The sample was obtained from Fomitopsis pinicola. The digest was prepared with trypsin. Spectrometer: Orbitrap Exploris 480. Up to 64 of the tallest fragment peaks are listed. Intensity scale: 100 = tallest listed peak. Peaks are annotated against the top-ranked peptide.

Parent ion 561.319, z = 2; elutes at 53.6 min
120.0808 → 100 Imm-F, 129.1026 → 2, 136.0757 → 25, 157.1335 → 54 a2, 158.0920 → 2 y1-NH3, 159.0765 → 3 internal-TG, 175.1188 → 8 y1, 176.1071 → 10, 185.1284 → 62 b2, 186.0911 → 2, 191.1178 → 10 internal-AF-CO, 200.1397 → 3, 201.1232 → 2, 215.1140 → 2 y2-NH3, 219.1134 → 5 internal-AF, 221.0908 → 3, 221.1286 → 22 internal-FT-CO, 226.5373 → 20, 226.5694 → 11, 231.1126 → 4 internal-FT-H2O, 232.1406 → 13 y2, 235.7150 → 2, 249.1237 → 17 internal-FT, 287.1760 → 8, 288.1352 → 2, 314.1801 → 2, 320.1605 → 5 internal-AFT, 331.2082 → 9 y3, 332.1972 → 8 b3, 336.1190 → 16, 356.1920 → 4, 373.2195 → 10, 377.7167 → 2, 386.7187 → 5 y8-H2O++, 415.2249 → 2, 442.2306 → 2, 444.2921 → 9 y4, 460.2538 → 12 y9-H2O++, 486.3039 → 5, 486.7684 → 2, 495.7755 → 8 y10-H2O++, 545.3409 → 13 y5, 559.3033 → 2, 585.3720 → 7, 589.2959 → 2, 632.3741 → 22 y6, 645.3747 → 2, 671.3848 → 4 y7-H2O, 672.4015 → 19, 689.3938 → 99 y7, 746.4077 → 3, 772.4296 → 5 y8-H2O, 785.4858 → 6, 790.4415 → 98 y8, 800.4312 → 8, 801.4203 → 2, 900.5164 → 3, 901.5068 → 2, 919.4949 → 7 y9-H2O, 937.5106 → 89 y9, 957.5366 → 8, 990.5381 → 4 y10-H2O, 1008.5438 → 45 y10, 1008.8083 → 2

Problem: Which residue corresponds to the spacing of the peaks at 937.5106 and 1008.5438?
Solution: The match is alanine (A): gap 71.0332, residue mass 71.0371.

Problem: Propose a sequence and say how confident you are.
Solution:
1. IAFTGSTLVGR (prob. 99%)
Likely interfering peptide: YGDLSVIPTR [z=2] - b2 221.0908, b3 336.1190, y3 373.2195, y4 486.3039, y5 585.3720, y6 672.4015, y7 785.4858, y8 900.5164, y9 957.5366